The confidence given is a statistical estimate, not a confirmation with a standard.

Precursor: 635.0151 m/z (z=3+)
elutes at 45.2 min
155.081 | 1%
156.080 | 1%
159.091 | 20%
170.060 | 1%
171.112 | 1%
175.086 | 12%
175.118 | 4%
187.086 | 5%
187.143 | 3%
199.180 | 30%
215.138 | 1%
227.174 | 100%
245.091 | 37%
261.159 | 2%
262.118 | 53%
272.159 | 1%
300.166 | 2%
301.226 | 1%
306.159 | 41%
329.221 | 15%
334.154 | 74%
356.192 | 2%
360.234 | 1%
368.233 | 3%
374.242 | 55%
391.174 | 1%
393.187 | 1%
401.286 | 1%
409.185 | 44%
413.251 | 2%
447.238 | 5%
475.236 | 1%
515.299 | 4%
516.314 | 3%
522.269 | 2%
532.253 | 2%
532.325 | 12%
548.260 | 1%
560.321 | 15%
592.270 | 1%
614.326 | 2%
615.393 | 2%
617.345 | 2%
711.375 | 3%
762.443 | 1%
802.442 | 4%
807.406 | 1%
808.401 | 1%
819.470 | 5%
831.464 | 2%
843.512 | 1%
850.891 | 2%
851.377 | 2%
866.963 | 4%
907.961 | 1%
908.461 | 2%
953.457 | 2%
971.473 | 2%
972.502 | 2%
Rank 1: [Carbamidomethyl]-LEGERDITLGFVDLLR
Estimated confidence: 40%
Marked peaks: b1 = 171.112 | y1 = 175.118 | a2 = 272.159 | y3 = 401.286 | y4 = 516.314 | y6 = 762.443 | y14²⁺ = 802.442 | y7 = 819.470 | y15²⁺ = 866.963 | b8-H2O = 953.457 | b8 = 971.473

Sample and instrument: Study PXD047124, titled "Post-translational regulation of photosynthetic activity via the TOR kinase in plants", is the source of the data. organism=Nicotiana benthamiana. Agroinfiltrated leaves; biotin-labelled proteins enriched on streptavidin beads, or GFP-fusions immunoprecipitated with anti-GFP nanobody beads; on-bead or S-trap trypsin digestion; C18 nanoLC, Q Exactive Plus positive mode, top-10 DDA. Recorded for this sample: material: leaf; treatment: vehicle (DMSO). Digestion of the proteins employed trypsin. Ion dissociation was performed by HCD.